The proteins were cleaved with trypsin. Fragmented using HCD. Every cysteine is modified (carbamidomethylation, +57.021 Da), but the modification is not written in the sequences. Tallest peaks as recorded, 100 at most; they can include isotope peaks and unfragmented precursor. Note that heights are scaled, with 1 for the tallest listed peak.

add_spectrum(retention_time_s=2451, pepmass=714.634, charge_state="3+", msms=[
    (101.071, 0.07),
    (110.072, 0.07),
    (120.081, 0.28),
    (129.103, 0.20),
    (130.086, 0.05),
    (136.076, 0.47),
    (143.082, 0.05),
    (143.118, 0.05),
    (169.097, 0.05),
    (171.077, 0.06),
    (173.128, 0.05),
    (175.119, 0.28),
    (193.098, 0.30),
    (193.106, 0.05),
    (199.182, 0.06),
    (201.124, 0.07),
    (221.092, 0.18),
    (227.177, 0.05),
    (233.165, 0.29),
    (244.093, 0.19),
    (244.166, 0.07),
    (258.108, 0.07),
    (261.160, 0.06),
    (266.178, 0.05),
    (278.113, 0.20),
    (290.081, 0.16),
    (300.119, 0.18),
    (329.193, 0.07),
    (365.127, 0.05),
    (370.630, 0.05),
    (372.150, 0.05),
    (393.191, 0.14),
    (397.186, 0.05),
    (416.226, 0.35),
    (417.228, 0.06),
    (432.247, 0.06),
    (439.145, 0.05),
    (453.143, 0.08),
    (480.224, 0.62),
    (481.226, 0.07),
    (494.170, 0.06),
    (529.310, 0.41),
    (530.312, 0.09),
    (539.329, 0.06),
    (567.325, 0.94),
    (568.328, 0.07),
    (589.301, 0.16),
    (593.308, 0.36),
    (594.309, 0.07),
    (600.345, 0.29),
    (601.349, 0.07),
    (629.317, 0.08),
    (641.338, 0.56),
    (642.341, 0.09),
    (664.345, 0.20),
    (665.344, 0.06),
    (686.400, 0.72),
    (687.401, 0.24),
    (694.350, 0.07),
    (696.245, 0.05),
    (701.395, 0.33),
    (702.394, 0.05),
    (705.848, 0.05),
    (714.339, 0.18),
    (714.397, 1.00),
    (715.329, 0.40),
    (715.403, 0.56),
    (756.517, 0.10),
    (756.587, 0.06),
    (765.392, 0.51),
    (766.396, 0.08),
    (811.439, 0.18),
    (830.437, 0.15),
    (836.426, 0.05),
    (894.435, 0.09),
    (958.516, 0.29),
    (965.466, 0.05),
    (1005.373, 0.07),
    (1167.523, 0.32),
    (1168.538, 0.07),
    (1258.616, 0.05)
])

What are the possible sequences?
  GYGFCEYQDQETALSAM(ox)R	99%

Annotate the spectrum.
101.071  Q immonium
120.081  F immonium
136.076  Y immonium
175.119  y1
193.098  a2
221.092  b2
278.113  b3
329.193  y3-64
365.127  internal-GFC
372.150  internal-QDQ
393.191  y3
416.226  y4-64
417.228  y4-64 isotope
453.143  internal-CEY
480.224  y4
481.226  y4 isotope
494.170  internal-GFCE
529.310  y5-64
530.312  y5-64 isotope
593.308  y5
594.309  y5 isotope
600.345  y6-64
601.349  y6-64 isotope
664.345  y6
665.344  y6 isotope
696.245  b6-18
701.395  y7-64
702.394  y7-64 isotope
765.392  y7
766.396  y7 isotope
830.437  y8-64
894.435  y8
1005.373  b8

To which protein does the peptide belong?
Cleavage stimulation factor subunit 2 (CSTF2, P33240, Homo sapiens), residues 58 to 75 (other genes whose proteins hold it: 2).

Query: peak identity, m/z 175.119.
The peak at m/z 175.119 comes from y1, that is, the last residue (R), charge 1+.